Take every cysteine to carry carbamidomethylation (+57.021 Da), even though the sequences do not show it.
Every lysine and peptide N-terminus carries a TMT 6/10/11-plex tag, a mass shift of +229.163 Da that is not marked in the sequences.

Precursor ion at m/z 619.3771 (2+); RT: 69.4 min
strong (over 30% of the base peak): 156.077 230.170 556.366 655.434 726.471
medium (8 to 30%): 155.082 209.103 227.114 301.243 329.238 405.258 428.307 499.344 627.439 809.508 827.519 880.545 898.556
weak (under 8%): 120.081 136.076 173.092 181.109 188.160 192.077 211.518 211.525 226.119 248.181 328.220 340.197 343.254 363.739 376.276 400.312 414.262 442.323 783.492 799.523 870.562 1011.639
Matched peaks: 156.077 is y1 +H, 227.114 is y2 +A, 340.197 is y3 +L, 329.238 is b1 +V, 428.307 is b2 +V, 499.344 is b3 +A, 556.366 is b4 +G, 655.434 is b5 +V, 726.471 is b6 +A, 827.519 is b7 +T, 898.556 is b8 +A, 1011.639 is b9 +L, 209.103 is y2-H2O, 809.508 is b7-H2O, 880.545 is b8-H2O, 301.243 is a1, 400.312 is a2, 627.439 is a5, 799.523 is a7, 870.562 is a8, 155.082 is int(AT-H2O), 173.092 is int(AT), 230.170 is cleaved tag
Peptide call: VVAGVATALAH [firm]
Molecular formula: C53[13C]4H97N14[15N]O15 | Theoretical neutral mass: 1236.7393 Da | Error: +0.3 ppm | Matched intensity: 87% | Backbone bonds with an ion: 10 of 10 | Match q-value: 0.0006 | Residues whose order the peaks leave open: none

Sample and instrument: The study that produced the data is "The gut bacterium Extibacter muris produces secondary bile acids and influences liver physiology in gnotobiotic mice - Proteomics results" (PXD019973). Organism: Mus musculus. Mice were colonized from birth with the minimal microbiota Oligo-MM with or without Extibacter muris and fed a low-fat or high-fat diet for eight weeks. Liver proteomes were measured by TMT-labelled untargeted proteomics to assess the effect of E. muris colonization. Sample conditions: material: liver. enzyme=trypsin. Instrument | Q Exactive HF.